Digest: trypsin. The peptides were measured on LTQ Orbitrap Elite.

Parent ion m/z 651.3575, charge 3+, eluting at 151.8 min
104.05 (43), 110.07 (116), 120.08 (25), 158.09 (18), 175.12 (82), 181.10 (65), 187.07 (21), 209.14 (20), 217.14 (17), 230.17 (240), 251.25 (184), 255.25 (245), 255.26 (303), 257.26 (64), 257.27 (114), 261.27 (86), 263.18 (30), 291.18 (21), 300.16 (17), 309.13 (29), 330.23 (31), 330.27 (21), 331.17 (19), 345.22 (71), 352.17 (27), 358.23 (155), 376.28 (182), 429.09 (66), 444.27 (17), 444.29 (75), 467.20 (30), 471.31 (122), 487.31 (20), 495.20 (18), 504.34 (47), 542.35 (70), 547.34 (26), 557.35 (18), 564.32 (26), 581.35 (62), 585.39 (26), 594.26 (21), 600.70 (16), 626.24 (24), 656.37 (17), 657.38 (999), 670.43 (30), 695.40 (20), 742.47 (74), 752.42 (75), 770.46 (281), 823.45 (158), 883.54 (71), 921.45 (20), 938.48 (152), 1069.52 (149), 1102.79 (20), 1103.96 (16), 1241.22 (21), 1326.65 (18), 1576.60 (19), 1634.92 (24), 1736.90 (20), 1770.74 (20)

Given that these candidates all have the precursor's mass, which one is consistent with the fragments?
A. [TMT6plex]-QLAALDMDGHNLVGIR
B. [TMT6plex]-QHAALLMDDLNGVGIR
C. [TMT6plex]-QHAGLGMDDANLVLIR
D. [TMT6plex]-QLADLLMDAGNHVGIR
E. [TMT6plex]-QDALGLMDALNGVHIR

Answer: D ([TMT6plex]-QLADLLMDAGNHVGIR). Matching the b and y ions to the spectrum gives 6 for A, 4 for B, 2 for C, 16 for D and 6 for E.

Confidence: near certain
Peak labels:
mz,ion
104.05,Imm-M
110.07,Imm-H
158.09,y1-NH3
175.12,y1
187.07,int AD
230.17,tag ion
291.18,y5++
300.16,int LAD
309.13,int GNH
330.23,a1
345.22,y3
358.23,b1
444.29,y4
471.31,b2
542.35,b3
564.32,y5-NH3
581.35,y5
657.38,b4
695.40,y6
742.47,a5
752.42,y7
770.46,b5
823.45,y8
883.54,b6
921.45,y9-NH3
938.48,y9
1069.52,y10